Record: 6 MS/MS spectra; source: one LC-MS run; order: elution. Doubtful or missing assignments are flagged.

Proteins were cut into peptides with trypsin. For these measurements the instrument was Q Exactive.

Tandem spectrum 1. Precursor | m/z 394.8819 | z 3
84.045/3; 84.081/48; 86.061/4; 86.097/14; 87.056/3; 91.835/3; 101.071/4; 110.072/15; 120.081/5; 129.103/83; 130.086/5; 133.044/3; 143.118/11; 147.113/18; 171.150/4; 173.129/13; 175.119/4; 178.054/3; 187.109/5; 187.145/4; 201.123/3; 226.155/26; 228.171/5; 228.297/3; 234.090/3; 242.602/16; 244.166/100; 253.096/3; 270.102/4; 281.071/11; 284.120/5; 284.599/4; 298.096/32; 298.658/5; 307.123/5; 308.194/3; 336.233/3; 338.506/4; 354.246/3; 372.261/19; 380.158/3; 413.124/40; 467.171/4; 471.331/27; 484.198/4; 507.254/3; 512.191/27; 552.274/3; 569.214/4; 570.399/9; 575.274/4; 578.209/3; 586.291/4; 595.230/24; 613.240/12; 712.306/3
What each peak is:
84.081: imm. K-NH3
110.072: imm. H
129.103: y1-H2O+
130.086: y1-NH3+
133.044: a1+
147.113: y1+
173.129: int. VT-CO
201.123: int. VT
226.155: y2-H2O+
228.171: int. VK
244.166: y2+
270.102: a2+
298.096: b2+
307.123: b5++
372.261: y3+
413.124: b3+
471.331: y4+
484.198: a4+
512.191: b4+
570.399: y5+
595.230: b5-H2O+
613.240: b5+
712.306: b6+
Best candidate: C[Carbamidomethyl]HN[Deamidated]VTVVKPK, probability 99%
Error: +1.0 ppm
Backbone bonds with an ion: 8 of 9
Neutral mass: 1181.624 Da

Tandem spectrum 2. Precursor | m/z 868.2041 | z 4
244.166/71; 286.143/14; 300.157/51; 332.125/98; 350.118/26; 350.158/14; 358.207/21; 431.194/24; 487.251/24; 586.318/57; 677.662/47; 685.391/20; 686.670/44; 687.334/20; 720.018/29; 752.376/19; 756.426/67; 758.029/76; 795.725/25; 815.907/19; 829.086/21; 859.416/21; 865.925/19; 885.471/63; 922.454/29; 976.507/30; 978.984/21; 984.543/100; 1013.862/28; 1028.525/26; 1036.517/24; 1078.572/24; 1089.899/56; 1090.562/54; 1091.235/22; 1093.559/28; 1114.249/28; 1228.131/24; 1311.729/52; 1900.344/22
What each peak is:
244.166: y2+
300.157: int. AEV
332.125: b3+
358.207: y3+
431.194: b4+
487.251: y4+
586.318: y5+
685.391: y6+
687.334: b19+++
756.426: y7+
829.086: y23+++
885.471: y8+
984.543: y9+
1013.862: y28+++
1089.899: y30+++
1311.729: y12+
Best candidate: MAEVLN[Deamidated]GIRPTLSYGDFGHVDLVVEAVVENPK, probability 60% or MAEVLNGIRPTLSYGDFGHVDLVVEAVVENPK isolated at M+1, probability 10% or something unlisted, probability 30%
The 1 Da shift has two readings: isotope or deamidation.
Neutral mass: 3468.787 Da

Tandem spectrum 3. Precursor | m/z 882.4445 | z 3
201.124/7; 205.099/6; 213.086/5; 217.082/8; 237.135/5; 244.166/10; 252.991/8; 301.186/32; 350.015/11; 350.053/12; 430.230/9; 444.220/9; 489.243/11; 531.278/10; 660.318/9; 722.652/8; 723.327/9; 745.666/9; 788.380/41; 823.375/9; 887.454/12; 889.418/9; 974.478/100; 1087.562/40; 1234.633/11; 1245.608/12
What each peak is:
201.124: int. SI
205.099: b2+
217.082: int. DT
244.166: y2+
301.186: y3+
430.230: y4+
489.243: b5+
531.278: y5+
660.318: y6+
788.380: y7+
887.454: y8+
974.478: y9+
1087.562: y10+
1234.633: y11+
Best candidate: FGGQVLDTM[Oxidation]SIENFISVQETEGPK isolated at M+3, probability 95%
Backbone bonds with an ion: 12 of 23
Neutral mass: 2644.312 Da (M+3 peak)

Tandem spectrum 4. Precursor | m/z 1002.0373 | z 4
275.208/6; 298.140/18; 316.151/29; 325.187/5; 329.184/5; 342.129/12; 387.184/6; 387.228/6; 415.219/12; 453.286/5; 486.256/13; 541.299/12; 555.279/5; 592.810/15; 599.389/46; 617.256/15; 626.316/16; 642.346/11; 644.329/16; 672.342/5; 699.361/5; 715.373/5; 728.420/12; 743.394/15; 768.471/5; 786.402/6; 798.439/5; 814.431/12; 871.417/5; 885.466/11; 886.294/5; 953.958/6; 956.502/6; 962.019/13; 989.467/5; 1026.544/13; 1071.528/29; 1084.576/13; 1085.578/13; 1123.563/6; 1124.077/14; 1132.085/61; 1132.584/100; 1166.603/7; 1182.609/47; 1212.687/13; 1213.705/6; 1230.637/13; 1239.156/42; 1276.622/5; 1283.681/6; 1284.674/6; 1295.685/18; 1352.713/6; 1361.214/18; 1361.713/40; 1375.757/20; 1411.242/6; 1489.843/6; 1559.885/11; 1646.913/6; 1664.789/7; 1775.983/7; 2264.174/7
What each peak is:
275.208: y2+
298.140: b3-H2O+
316.151: b3+
325.187: int. PNI
329.184: int. VASA
342.129: int. PDE
415.219: b4+
486.256: b5+
555.279: b6-H2O+
599.389: y5+
617.256: int. PDEFQ
626.316: b7-H2O+
644.329: b7+
743.394: b8+
814.431: b9+
885.466: b10+
956.502: b11+
1071.528: b12+
1123.563: y19-NH3++
1132.085: y19++
1132.584: y19++ isotope
1166.603: b13-H2O+
1182.609: y20++
1212.687: y10+
1230.637: y21-NH3++
1239.156: y21++
1283.681: b14+
1284.674: b14+ isotope
1295.685: y22++
1361.214: y23++
1361.713: y23++ isotope
1375.757: y11+
1559.885: y13+
1646.913: y14+
Best candidate: VTDVASAVAAADLVMILTPDEFQSALYKNEIEPNIKK isolated at M+1, probability 90%
Backbone bonds with an ion: 20 of 36
Neutral mass: 4004.120 Da (M+1 peak)

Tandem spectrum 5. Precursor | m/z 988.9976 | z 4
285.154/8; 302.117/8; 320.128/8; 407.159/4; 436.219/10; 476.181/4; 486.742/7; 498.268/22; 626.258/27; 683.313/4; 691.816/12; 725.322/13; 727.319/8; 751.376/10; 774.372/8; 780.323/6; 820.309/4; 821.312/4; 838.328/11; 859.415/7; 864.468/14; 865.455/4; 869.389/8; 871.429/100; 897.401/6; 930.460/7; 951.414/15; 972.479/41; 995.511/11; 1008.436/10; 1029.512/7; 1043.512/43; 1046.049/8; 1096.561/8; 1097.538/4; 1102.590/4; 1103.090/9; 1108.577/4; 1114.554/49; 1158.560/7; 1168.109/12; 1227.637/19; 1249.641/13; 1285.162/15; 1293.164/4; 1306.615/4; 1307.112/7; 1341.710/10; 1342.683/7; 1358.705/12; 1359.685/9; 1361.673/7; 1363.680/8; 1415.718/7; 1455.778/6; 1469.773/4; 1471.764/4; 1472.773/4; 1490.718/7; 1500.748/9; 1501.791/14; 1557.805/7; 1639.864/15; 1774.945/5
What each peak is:
285.154: int. GLN
302.117: b3-H2O+
320.128: b3+
407.159: b4+
436.219: y7++
476.181: b5-H2O+
486.742: y8++
498.268: y4+
626.258: int. PFEHD
725.322: int. PFEHDV
774.372: y6+
820.309: b8-H2O+
821.312: b8-H2O+ isotope
838.328: b8+
871.429: y7+
951.414: b9+
972.479: y8+
995.511: y18++
1008.436: b10+
1043.512: y9+
1046.049: y19++
1097.538: y10-NH3+
1102.590: y20++
1103.090: y20++ isotope
1114.554: y10+
1168.109: y21++
1227.637: y11+
1249.641: y22++
1285.162: y23++
1358.705: y24++
1415.718: y25++
1469.773: y13+
1639.864: y15+
Best candidate: ATM[Oxidation]SSDTQLGLNFAYMLTNHVGIELLAATPFEHDVK isolated at M+2, probability 95%
Backbone bonds with an ion: 22 of 35
Neutral mass: 3951.961 Da (M+2 peak)

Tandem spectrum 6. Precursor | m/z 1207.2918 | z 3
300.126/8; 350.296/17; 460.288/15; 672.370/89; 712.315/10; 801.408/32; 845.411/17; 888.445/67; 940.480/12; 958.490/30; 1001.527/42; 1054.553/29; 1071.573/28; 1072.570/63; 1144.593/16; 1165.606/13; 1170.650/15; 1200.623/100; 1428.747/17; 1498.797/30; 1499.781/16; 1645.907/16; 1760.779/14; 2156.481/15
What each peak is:
460.288: y4+
672.370: y6+
801.408: y7+
845.411: b9+
888.445: y8+
940.480: b10-H2O+
958.490: b10+
1001.527: y9+
1054.553: b11-NH3+
1071.573: b11+
1072.570: y10+
1170.650: b12+
1200.623: y12+
1428.747: y14+
1499.781: y15+
Best candidate: QFGPSASAVILVEGQSTQTAFAN[Deamidated]LGAALSEPDTALR isolated at M+1, probability 80% or something unlisted, probability 20%
Neutral mass: 3618.854 Da (M+1 peak)